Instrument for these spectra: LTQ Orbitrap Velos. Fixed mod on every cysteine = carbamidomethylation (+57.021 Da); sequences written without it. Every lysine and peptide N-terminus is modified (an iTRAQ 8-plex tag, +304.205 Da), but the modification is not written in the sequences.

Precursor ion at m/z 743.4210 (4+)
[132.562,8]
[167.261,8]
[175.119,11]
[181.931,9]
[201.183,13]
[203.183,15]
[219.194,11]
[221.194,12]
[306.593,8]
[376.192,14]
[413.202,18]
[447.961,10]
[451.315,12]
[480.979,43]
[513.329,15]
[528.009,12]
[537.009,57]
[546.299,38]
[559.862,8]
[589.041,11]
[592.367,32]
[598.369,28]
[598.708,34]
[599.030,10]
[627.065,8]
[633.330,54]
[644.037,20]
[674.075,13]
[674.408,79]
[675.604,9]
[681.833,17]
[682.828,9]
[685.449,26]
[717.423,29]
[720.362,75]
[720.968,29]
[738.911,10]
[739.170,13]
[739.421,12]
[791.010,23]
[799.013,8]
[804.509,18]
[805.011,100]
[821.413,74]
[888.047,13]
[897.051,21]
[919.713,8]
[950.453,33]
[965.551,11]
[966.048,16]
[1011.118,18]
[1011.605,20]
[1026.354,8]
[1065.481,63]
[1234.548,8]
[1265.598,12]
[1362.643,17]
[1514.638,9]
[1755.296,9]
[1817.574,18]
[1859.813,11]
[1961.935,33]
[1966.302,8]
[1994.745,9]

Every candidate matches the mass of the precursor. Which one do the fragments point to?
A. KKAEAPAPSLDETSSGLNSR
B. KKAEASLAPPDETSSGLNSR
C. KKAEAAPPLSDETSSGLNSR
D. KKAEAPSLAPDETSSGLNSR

A, namely KKAEAPAPSLDETSSGLNSR. b and y ions that find a matching peak: 22 for A, 14 for B, 19 for C and 15 for D.

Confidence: 0.99
Labelled peaks: 805.01 b7++, 674.41 b11+++, 720.36 y7, 821.41 y8, 1065.48 y10, 537.01 b7+++, 633.33 y6, 480.98 b5+++, 546.30 y5, 598.71 b9+++ isotope, 950.45 y9, 717.42 b12+++, 720.97 b5++, 598.37 b9+++, 685.45 b4++, 897.05 b9++, 1011.61 b11++ isotope, 1011.12 b11++, 413.20 internal-PSLD, 1362.64 y13, 681.83 y13++, 513.33 b6+++, 376.19 y3, 888.05 b9-H2O++, 739.17 p-NH3++++, 1265.60 y12, 739.42 p-NH3++++ isotope, 175.12 y1, 738.91 p-H2O++++